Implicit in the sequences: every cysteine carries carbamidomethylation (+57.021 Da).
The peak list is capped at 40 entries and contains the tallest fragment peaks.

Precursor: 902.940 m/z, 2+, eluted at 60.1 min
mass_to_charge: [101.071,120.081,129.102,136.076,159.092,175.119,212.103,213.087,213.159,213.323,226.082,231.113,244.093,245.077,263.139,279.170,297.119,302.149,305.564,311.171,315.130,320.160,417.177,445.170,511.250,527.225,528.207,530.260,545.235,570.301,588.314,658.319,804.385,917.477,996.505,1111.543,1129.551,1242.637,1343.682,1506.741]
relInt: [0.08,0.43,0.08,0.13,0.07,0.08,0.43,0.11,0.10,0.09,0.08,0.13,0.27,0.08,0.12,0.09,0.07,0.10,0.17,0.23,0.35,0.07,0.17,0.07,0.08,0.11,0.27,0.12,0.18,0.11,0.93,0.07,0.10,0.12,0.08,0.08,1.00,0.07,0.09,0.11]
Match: QDAFTIPDISEPGTWK [99%]
PTMs: none | Formula: C82H121N19O27 | Matched intensity: 64% | Bonds covered: 8 of 15 | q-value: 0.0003 | Observed mass: 1803.865 Da | Cleavage: one end was not made by the enzyme | Order taken from the database: Q1-D2, P7-D8, S10-E11, P12-K16
Fragment matches:
y10: 1129.551
y5: 588.314
imm F: 120.081
b3: 315.130
b2: 244.093
b5-H2O: 545.235
y8: 917.477
y5-H2O: 570.301
int. PD: 213.087
y7: 804.385
int. AFT-H2O: 302.149
y12: 1343.682
b2-H2O: 226.082
y10-H2O: 1111.543
a1: 101.071
y1-H2O: 129.102
imm W: 159.092
b4-NH3: 445.170
b6-H2O: 658.319
b3-H2O: 297.119
int. AFT: 320.160
y11: 1242.637

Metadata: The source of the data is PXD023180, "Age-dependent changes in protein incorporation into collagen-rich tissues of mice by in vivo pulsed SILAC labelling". This one is from Mus musculus. Protease: trypsin. How were the ions fragmented? By HCD.